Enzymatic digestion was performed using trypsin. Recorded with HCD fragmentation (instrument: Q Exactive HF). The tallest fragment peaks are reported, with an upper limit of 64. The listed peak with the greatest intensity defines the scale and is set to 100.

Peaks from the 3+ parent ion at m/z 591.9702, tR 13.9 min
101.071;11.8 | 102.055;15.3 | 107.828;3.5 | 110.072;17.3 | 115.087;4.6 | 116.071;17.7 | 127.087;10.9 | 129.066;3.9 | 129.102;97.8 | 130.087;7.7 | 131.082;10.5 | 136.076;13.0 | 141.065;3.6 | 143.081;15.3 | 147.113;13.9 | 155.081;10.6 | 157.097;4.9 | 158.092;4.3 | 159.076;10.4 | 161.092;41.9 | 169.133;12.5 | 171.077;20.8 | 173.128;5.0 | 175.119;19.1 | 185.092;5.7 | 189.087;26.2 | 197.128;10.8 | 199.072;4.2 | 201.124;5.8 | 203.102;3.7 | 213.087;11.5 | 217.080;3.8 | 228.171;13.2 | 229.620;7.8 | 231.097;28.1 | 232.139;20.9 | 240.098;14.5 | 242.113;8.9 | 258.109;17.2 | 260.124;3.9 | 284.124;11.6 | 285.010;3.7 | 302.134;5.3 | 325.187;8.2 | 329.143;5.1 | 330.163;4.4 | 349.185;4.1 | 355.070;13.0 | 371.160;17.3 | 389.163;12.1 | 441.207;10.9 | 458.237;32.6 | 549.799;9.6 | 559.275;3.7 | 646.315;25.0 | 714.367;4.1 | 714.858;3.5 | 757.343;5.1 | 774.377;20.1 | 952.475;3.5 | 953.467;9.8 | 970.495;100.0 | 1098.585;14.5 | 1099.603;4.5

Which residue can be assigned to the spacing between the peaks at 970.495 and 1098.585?
The two peaks differ by 128.090; this matches lysine (K), residue mass 128.095.

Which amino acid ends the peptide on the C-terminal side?
Arginine, R.

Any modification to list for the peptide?
None.

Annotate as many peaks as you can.
- 175.119: y1 +R
- 232.139: y2 +G
- 458.237: y4 +PE
- 229.620: y4^2
- 559.275: y5 +T
- 646.315: y6 +S
- 774.377: y7 +Q
- 970.495: y9 +PV
- 1098.585: y10 +K
- 549.799: y10^2
- 714.367: y13^2 +TEV
- 189.087: b2 +TS
- 158.092: y1-NH3
- 441.207: y4-NH3
- 757.343: y7-NH3
- 952.475: y9-H2O
- 953.467: y9-NH3
- 171.077: b2-H2O
- 258.109: b3-H2O
- 329.143: b4-H2O
- 161.092: a2
- 131.082: internal SA-CO
- 141.065: internal SA-H2O
- 159.076: internal SA
- 169.133: internal PV-CO
- 197.128: internal PV
- 203.102: internal TE-CO
- 213.087: internal TE-H2O
- 228.171: internal VK
- 231.097: internal TE
- 242.113: internal SAT-H2O
- 260.124: internal SAT
- 284.124: internal PEG
- 302.134: internal ATE
- 325.187: internal PVQ
- 330.163: internal TEV
- 389.163: internal SATE
- 101.071: Imm-Q
- 102.055: Imm-E

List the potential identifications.
1. TSSATEVKPVQSTPEGR (prob. 0.99)